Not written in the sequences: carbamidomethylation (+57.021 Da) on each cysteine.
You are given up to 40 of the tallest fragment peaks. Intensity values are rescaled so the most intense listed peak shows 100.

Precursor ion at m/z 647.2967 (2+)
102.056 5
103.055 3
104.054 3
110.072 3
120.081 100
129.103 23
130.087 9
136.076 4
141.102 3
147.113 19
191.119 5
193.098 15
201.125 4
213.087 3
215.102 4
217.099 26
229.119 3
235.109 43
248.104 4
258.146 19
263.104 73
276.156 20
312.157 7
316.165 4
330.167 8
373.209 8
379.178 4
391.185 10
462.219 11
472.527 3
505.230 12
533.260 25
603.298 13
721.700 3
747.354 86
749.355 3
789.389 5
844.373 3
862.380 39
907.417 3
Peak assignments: y1 at 147.113; y2 at 276.156; y3 at 391.185; y4 at 462.219; y5 at 533.260; y7 at 747.354; y8 at 862.380; y9++ at 505.230; y1-H2O at 129.103; y1-NH3 at 130.087; y2-H2O at 258.146; y8-H2O at 844.373; DV internal at 215.102; FD-CO internal at 235.109; FD internal at 263.104; Imm-E at 102.056; Imm-F at 120.081
Leading candidate: [+42.0106]-NKFDVDAADEK
Est. probability: 0.90
Modifications: acetylation on the N-terminus
Elemental formula: C55H84N14O22
Calculated monoisotopic mass: 1292.5885 Da
Precursor error: -7.4 ppm
Share of listed intensity explained: 79%
From protein: 5'-3' exoribonuclease 2 (XRN2, Q9H0D6)
Position in protein: 523-533
Taxon: Homo sapiens
Precursor neutral mass: 1292.579 Da
Order not shown by the fragments: N1-K2, V5-D6

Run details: This one is from Homo sapiens. Sample details: method: Q Exactive, LC-MS/MS. For digestion, trypsin was used. Fragmented using HCD.